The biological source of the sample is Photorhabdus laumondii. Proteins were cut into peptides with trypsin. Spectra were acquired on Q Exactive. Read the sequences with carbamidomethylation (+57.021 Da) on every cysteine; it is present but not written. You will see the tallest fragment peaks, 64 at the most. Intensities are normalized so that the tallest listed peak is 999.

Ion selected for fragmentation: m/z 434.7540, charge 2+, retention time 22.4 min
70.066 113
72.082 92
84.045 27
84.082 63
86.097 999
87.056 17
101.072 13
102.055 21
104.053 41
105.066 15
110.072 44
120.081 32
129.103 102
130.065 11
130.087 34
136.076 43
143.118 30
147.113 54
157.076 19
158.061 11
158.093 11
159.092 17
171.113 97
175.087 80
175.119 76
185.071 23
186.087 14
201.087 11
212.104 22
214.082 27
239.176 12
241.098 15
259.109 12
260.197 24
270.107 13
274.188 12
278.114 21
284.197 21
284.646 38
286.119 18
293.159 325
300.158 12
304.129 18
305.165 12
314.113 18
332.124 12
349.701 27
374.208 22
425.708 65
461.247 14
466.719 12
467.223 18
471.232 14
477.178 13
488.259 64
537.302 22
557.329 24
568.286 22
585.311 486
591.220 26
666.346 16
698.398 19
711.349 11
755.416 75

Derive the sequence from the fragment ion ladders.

In neutral form, the 2+ precursor at m/z 434.7540 has a mass of 867.493 Da.

For the y series, read from the C-terminus and start from water plus a proton (19.018):
y1 175.119: +156.101 = R
y ion 488.259: +313.140 = a gap of unknown composition
y ion 585.311: +97.052 = P
y ion 698.398: +113.087 = L/I
y ion 755.416: +57.018 = G
The whole peptide (MH+) lies 113.08 above the last y ion, matching L/I

b series from the N-terminal end, starting value H+ (1.007):
b2 171.113: +170.106 = tentatively A + V, or G + L/I, order unknown
b3 284.197: +113.084 = L/I

That gives LGLP<313.140>R; these steps do not settle the rest. Any L could be I.

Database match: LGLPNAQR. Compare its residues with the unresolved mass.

313.140 = NAQ (calculated 313.139)
Peptide mass: 867.493 Da (calculated).

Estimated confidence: confident, 99%
Peaks accounted for: 86.097 = immonium L/I, 585.311 = y(5), 293.159 = y(5)++, 70.066 = immonium P, 171.113 = b(2), 175.119 = y(1), 755.416 = y(7), 488.259 = y(4), 284.646 = y(5)-NH3++, 143.118 = a(2), 84.045 = immonium Q-NH3, 349.701 = y(6)++, 568.286 = y(5)-NH3, 212.104 = internal PN, 284.197 = b(3), 698.398 = y(6), 87.056 = immonium N, 471.232 = y(4)-NH3, 186.087 = internal NA, 101.072 = immonium Q, 158.093 = y(1)-NH3